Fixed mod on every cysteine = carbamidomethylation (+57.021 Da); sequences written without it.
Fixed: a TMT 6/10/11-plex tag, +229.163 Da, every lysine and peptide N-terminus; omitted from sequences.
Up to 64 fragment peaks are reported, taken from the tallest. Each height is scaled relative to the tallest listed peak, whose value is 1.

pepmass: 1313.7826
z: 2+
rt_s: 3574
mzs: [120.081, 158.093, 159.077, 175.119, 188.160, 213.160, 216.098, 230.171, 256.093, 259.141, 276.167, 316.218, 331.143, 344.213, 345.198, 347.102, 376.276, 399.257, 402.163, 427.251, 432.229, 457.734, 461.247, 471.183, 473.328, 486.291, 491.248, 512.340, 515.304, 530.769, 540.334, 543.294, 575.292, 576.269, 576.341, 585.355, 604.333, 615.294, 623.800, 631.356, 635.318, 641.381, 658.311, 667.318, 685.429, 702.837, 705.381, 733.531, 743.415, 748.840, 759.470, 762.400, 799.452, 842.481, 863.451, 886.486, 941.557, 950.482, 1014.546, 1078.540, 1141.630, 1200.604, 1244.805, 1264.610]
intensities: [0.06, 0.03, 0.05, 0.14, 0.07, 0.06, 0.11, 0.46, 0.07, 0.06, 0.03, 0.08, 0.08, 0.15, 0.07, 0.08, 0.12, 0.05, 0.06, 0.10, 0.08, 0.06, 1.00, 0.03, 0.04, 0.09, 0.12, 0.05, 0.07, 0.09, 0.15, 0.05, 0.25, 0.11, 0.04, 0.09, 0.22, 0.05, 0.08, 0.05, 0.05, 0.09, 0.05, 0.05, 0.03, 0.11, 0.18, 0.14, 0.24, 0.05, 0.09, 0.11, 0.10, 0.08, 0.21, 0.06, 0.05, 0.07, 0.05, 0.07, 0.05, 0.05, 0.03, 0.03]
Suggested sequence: DGLLDVVEALQSPLVDKK [90%]
Modified residues: only the fixed ones
Formula: C110[13C]12H207N24[15N]3O35
Calculated mass: 2625.5562 Da
Precursor error: -2.1 ppm
Intensity explained: 20%
Bonds covered: 9 of 17
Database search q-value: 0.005
Precursor neutral mass: 2625.551 Da
Stretches of unproven order: G2-L3, L4-D5, E8-A9, L10-Q11, S12-D16
Interpreted peaks: 230.171 (intact tag); 345.198 (b1); 376.276 (y1); 515.304 (b3); 733.531 (y2); 743.415 (b5); 842.481 (b6); 941.557 (b7); 1141.630 (b9); 1244.805 (y7)

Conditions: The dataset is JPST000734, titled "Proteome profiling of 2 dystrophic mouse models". Biological source: Mus musculus. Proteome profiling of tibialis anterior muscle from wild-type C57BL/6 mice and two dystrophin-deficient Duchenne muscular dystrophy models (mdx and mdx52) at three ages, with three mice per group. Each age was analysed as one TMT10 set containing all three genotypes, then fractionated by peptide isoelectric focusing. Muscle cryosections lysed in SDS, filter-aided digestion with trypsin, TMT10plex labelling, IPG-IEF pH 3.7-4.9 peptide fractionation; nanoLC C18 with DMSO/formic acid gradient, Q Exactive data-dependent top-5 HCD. Recorded for this sample: strain: C57BL/6 background; material: tibialis anterior muscle; health: mixed: healthy and Duchenne muscular dystrophy models; multiplexed genotypes: wild type, mdx, mdx52 (3 mice each); fraction: IEF fraction 29. enzyme=trypsin. MS instrument: Q Exactive | fragmentation: HCD.